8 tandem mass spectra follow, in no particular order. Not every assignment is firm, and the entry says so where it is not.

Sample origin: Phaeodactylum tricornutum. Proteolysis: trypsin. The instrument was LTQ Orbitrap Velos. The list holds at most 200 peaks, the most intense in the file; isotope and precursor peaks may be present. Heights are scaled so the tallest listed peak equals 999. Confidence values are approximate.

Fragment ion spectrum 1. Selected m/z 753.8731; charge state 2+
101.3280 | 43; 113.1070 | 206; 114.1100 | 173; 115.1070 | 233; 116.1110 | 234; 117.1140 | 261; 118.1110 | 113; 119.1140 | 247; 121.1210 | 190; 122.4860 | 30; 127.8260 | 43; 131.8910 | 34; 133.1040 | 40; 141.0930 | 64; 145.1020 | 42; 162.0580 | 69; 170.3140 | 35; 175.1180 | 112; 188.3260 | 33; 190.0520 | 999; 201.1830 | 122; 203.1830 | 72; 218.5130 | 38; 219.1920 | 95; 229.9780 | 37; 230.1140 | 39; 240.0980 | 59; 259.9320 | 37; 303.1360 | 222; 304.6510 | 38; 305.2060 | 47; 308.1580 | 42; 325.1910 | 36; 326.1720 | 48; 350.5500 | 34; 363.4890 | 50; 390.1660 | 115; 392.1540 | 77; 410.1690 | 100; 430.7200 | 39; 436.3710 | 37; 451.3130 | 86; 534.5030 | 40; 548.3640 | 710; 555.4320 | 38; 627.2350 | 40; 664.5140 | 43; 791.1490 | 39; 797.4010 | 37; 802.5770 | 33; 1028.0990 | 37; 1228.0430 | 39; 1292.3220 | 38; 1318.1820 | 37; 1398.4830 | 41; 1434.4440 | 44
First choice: (+42.01)-M(+15.99)LSSTS(+79.97)TIPK(+304.21) (confidence 20%); alternatively (+42.01)-M(+15.99)LSSTST(+79.97)IPK(+304.21) (confidence 10%); alternatively (+42.01)-M(+15.99)LSST(+79.97)STIPK(+304.21) (confidence 5%)
Precursor neutral mass: 1505.732 Da
Ion assignments, taking the likeliest candidate:
451.3130  y_1
548.3640  y_2
190.0520  b_1
303.1360  b_2
390.1660  b_3
162.0580  a_1
113.1070  reporter
114.1100  reporter
115.1070  reporter
116.1110  reporter
117.1140  reporter
118.1110  reporter
119.1140  reporter
121.1210  reporter

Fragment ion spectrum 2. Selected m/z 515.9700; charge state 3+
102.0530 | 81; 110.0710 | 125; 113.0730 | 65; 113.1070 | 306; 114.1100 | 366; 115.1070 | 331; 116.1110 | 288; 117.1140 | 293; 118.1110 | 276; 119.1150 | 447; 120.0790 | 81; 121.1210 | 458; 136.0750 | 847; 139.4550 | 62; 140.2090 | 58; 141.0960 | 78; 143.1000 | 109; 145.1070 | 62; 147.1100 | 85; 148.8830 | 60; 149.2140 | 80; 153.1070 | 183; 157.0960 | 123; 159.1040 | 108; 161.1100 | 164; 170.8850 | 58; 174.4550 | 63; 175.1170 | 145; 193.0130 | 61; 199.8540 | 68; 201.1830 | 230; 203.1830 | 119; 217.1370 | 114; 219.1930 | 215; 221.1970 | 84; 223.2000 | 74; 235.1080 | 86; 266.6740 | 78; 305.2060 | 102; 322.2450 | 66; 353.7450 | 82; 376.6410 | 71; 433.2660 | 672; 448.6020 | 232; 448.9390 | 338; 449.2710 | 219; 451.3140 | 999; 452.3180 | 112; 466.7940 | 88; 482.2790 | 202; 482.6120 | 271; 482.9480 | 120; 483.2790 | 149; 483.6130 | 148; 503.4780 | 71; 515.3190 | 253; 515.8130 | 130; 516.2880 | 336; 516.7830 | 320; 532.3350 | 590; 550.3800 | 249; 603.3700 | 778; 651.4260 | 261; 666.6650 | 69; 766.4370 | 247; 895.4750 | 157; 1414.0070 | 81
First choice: (+304.21)-QVAYETVK(+304.21) (confidence 90%)
Error: -9.2 ppm
Share of listed intensity explained: 56%
Protein's organism: Phaeodactylum tricornutum
Precursor neutral mass: 1544.888 Da
Ion assignments:
451.3140  y_1
550.3800  y_2
651.4260  y_3
433.2660  b_1
532.3350  b_2
603.3700  b_3
766.4370  b_4
895.4750  b_5
102.0530  E immonium
136.0750  Y immonium
113.1070  reporter
114.1100  reporter
115.1070  reporter
116.1110  reporter
117.1140  reporter
118.1110  reporter
119.1150  reporter
121.1210  reporter
452.3180  y_1 isotope

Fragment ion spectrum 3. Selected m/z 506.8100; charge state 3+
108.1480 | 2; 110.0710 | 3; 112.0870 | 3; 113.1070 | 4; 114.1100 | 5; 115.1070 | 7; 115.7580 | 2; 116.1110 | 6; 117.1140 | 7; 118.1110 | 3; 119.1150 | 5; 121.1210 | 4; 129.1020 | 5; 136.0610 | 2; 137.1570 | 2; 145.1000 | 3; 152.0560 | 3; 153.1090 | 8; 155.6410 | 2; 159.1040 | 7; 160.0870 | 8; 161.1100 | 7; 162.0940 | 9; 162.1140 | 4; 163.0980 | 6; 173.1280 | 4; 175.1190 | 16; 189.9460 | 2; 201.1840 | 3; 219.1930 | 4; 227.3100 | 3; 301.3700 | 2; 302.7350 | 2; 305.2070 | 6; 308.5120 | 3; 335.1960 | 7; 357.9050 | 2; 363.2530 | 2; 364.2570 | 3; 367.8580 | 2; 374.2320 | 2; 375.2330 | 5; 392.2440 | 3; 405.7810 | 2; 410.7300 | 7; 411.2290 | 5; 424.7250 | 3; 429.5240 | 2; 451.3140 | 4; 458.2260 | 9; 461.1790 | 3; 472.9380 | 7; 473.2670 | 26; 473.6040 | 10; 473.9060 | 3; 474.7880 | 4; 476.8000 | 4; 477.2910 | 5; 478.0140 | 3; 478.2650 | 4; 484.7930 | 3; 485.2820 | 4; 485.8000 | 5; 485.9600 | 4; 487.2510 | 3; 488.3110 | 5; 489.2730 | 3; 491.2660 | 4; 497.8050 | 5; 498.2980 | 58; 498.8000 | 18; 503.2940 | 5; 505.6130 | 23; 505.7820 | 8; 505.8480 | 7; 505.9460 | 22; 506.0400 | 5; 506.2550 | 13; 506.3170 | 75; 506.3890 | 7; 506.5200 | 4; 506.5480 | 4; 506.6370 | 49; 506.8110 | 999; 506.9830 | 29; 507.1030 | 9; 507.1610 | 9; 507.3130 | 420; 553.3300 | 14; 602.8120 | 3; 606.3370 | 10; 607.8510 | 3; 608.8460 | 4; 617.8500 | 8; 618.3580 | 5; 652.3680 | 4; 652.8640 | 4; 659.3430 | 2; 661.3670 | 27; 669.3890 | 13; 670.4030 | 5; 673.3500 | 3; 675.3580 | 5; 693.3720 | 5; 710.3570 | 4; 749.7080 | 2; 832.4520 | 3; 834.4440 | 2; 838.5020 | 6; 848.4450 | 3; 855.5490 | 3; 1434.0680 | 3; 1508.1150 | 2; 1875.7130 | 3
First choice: not identified
Precursor neutral mass: 1517.408 Da

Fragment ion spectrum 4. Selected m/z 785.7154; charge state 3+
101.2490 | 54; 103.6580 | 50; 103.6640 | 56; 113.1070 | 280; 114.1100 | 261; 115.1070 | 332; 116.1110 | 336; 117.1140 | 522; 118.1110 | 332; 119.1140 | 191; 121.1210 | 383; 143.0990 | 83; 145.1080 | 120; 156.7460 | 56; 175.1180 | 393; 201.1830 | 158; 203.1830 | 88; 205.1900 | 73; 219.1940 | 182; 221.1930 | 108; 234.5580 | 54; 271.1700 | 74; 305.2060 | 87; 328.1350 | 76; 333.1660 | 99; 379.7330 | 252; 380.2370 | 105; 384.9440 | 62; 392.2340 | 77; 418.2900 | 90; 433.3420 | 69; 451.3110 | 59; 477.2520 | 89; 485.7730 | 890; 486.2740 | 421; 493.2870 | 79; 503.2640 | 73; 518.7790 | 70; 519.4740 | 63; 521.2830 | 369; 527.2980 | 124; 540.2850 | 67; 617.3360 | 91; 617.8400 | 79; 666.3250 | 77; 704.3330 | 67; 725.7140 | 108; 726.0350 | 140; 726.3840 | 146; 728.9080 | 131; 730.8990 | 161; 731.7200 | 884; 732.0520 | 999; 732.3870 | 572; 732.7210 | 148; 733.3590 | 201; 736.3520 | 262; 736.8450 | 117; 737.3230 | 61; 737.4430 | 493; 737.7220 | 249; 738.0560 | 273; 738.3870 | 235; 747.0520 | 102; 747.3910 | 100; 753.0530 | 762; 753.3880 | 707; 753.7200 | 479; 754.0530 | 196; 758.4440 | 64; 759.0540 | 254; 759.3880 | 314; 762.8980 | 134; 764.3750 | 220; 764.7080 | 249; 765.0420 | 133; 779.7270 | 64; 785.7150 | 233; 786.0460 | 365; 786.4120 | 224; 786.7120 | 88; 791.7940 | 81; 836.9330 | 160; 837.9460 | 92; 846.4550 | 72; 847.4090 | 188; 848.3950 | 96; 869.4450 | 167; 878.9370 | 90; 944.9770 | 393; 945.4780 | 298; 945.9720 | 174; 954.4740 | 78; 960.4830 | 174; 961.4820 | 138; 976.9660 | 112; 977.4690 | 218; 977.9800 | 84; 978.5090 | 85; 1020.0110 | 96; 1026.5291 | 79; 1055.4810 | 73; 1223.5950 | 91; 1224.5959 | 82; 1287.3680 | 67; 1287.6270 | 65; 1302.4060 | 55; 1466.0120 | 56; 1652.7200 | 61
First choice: (+304.21)-SEPDNLPM(+15.99)T(+79.97)PDRQSVLR (confidence 90%)
Error: -0.0 ppm
Share of listed intensity explained: 46%
Protein's organism: Phaeodactylum tricornutum
Precursor neutral mass: 2354.124 Da
Ion assignments:
175.1180  y_1
379.7330  y_6^2
485.7730  y_8^2
521.2830  b_2
733.3590  b_4
847.4090  b_5
960.4830  b_6
271.1700  y_2-NH3
477.2520  y_8-NH3^2
527.2980  y_9-H3PO4^2
762.8980  y_13-H3PO4^2
1287.6270  b_9-H3PO4
493.2870  a_2
753.0530  precursor-H3PO4^3
764.3750  precursor-CH4SO^3
785.7150  precursor^3
113.1070  reporter
114.1100  reporter
115.1070  reporter
116.1110  reporter
117.1140  reporter
118.1110  reporter
119.1140  reporter
121.1210  reporter
380.2370  y_6^2 isotope
486.2740  y_8^2 isotope
753.3880  precursor-H3PO4^3 isotope
753.7200  precursor-H3PO4^3 2nd isotope
754.0530  precursor-H3PO4^3 3rd isotope
764.7080  precursor-CH4SO^3 isotope
765.0420  precursor-CH4SO^3 2nd isotope
786.0460  precursor^3 isotope
961.4820  b_6 isotope

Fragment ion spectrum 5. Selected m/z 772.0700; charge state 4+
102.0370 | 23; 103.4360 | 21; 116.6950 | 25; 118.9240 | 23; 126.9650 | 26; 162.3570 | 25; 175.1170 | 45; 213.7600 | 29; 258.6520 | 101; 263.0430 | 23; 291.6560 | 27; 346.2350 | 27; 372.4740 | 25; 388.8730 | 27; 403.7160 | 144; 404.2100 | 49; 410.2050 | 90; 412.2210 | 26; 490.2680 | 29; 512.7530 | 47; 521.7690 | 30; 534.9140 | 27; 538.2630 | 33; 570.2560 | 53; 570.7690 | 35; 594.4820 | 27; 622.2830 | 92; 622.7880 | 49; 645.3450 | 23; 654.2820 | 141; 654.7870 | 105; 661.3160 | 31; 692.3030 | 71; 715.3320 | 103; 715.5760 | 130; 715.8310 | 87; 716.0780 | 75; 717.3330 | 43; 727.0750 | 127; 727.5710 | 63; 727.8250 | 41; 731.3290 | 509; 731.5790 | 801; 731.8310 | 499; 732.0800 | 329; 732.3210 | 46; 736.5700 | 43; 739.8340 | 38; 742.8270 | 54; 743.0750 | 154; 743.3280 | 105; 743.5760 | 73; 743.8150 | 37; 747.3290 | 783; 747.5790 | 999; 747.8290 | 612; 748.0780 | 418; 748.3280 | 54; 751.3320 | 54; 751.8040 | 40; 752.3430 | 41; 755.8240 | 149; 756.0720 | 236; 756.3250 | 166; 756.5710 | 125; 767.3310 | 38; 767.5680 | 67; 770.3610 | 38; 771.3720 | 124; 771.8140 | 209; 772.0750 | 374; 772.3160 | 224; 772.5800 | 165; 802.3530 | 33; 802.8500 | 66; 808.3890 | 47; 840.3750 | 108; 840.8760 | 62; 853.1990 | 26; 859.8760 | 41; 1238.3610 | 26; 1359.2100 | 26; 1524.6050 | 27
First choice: no reliable match
Precursor neutral mass: 3084.251 Da

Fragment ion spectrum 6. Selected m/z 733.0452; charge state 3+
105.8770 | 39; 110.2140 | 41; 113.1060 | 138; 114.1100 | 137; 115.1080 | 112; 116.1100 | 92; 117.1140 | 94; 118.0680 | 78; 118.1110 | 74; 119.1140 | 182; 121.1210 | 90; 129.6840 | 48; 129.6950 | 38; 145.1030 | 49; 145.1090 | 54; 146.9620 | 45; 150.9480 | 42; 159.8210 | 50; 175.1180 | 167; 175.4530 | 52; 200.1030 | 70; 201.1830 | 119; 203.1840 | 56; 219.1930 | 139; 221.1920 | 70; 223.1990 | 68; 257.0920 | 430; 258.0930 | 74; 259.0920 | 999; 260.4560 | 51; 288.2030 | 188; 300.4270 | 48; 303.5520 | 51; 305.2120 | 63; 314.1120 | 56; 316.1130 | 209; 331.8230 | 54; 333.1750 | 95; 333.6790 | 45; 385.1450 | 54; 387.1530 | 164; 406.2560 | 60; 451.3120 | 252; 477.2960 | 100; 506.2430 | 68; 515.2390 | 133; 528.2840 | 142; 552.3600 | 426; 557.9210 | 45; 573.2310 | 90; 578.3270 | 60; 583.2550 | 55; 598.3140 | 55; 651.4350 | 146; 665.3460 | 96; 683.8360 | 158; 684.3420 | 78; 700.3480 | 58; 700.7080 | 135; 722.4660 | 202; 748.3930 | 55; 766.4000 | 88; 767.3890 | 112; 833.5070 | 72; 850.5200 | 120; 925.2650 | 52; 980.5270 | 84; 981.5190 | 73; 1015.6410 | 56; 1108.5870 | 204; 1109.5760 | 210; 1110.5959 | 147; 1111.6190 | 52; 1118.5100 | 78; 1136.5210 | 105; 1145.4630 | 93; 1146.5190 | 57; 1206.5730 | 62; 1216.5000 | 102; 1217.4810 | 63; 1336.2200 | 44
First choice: (+304.21)-TATS(+79.97)DSESAIQAVTK(+304.21) (confidence 45%); alternatively (+304.21)-TATSDS(+79.97)ESAIQAVTK(+304.21) (confidence 30%); alternatively (+304.21)-TAT(+79.97)SDSESAIQAVTK(+304.21) (confidence 20%)
Protein's organism: Phaeodactylum tricornutum
Precursor neutral mass: 2196.114 Da
Ion assignments, taking the likeliest candidate:
451.3120  y_1
552.3600  y_2
651.4350  y_3
722.4660  y_4
850.5200  y_5
406.2560  b_1
477.2960  b_2
833.5070  y_5-NH3
1145.4630  b_8-H2O
1136.5210  b_9-H3PO4
1216.5000  b_9-H2O
305.2120  cleaved tag
113.1060  reporter
114.1100  reporter
115.1080  reporter
116.1100  reporter
117.1140  reporter
118.1110  reporter
119.1140  reporter
121.1210  reporter

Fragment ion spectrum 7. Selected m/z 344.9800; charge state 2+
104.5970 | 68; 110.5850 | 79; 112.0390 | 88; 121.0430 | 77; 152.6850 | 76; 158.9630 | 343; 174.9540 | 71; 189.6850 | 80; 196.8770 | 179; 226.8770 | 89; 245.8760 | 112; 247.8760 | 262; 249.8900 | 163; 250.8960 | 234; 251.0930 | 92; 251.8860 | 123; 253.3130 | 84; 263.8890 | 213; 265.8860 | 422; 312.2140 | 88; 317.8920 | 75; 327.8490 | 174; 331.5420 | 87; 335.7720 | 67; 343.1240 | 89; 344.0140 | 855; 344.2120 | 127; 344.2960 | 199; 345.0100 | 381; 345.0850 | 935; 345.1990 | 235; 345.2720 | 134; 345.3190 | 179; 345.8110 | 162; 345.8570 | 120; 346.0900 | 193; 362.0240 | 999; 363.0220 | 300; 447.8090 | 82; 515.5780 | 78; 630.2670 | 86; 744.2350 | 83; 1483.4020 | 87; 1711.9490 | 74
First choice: no reliable match
Precursor neutral mass: 687.945 Da

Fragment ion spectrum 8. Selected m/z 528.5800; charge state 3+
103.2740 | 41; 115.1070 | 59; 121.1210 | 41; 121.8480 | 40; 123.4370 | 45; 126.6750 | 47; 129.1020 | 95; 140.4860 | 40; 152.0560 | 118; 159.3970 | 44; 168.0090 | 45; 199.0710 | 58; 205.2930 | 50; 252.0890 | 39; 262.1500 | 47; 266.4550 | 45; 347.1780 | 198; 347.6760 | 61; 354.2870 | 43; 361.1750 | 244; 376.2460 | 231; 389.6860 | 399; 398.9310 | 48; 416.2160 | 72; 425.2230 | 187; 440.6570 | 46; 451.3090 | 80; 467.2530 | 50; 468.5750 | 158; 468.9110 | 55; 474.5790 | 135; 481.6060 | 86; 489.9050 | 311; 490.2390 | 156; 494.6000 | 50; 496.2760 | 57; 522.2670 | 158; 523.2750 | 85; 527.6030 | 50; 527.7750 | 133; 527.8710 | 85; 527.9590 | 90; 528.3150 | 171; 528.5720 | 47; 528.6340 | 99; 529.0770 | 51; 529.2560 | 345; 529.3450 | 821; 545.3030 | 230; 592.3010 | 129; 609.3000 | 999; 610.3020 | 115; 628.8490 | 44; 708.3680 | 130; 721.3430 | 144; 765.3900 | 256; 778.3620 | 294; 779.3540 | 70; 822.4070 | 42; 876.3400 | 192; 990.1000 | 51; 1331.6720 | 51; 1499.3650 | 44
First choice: (+304.21)-AM(+15.99)S(+79.97)EGVSSM(+15.99)LR (confidence 80%)
Precursor neutral mass: 1582.718 Da
Ion assignments:
522.2670  y_4
609.3000  y_5
708.3680  y_6
765.3900  y_7
376.2460  b_1
876.3400  b_5
545.3030  y_5-CH4SO
592.3010  b_3-H3PO4
721.3430  b_4-H3PO4
778.3620  b_5-H3PO4
528.5720  precursor^3
115.1070  reporter
121.1210  reporter
523.2750  y_4 isotope
610.3020  y_5 isotope